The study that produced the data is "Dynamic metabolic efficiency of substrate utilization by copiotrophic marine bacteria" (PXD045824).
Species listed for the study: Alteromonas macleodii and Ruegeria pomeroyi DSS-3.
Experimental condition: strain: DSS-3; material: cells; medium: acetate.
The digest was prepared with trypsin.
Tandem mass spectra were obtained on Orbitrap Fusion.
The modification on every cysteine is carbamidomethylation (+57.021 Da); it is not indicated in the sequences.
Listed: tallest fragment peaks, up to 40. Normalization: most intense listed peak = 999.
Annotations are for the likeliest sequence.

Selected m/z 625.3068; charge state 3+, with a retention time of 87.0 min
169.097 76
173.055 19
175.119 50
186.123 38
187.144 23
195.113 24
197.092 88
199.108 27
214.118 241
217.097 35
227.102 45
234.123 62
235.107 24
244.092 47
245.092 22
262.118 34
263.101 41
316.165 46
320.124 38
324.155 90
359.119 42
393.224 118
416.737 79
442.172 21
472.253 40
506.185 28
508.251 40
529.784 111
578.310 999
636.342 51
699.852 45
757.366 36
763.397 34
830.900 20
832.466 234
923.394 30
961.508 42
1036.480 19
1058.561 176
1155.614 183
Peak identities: 173.055 int. DG; 175.119 y1; 186.123 a2; 195.113 int. PP; 197.092 b2-NH3; 199.108 int. PE-CO; 214.118 b2; 227.102 int. PE; 234.123 int. NF-CO; 235.107 int. FD-CO; 244.092 int. DGA; 262.118 int. NF; 263.101 int. FD; 320.124 int. FDG; 324.155 int. PPE; 359.119 int. DGAD; 393.224 y3; 416.737 y7(2+); 472.253 y8-H2O(2+); 508.251 y4; 529.784 y9(2+); 578.310 y10(2+); 636.342 y5; 699.852 y13(2+); 757.366 y14(2+); 830.900 y15(2+); 832.466 y7; 961.508 y8; 1058.561 y9; 1155.614 y10
Suggested sequence: VNFDGADPPEPVKDAFR
Assignment confidence: secure, 99%
Modifications: none; Formula: C84H124N22O27; Calculated monoisotopic mass: 1872.9006 Da; Intensity explained: 90%; Backbone bonds with an ion: 11 of 16; Source protein: Protein HflK (SPO1329, Q5LTT3); Species: Ruegeria pomeroyi; Measured neutral mass: 1872.899 Da; Order not fixed by the main ion series: V1-N2, G5-D7, P11-V12, A15-F16